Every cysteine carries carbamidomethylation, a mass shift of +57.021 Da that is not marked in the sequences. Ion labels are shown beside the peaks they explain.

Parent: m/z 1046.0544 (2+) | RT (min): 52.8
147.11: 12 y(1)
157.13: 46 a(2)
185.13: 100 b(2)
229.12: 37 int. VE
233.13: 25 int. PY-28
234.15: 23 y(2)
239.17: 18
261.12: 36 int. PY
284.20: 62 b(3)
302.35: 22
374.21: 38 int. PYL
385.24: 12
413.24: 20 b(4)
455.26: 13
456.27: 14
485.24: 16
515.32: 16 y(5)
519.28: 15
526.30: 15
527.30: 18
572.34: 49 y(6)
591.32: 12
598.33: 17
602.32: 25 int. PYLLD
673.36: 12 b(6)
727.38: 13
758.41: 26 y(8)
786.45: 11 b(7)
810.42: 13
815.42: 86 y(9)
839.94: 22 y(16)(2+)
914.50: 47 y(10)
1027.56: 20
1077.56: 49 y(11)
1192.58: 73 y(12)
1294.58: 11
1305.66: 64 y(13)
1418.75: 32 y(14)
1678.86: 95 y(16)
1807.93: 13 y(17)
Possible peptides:
#1 AIVEPYLLDYVGGEGPALSK - 0.99
PTMs: none; Molecular formula: C97H151N21O30; Precursor mass error: +0.3 ppm; Cleavages seen: 14 of 19; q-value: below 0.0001; Measured neutral mass: 2090.094 Da

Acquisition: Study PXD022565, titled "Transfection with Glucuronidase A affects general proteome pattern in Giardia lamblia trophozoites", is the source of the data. The biological source of the sample is Giardia duodenalis assemblage B. Recorded for this sample: strain: WBC6; material: trophozoites; genotype: wild type (untransfected); medium: modified TYI-S-33. The digestion used trypsin. Tandem mass spectra were obtained on Q Exactive HF by means of HCD fragmentation.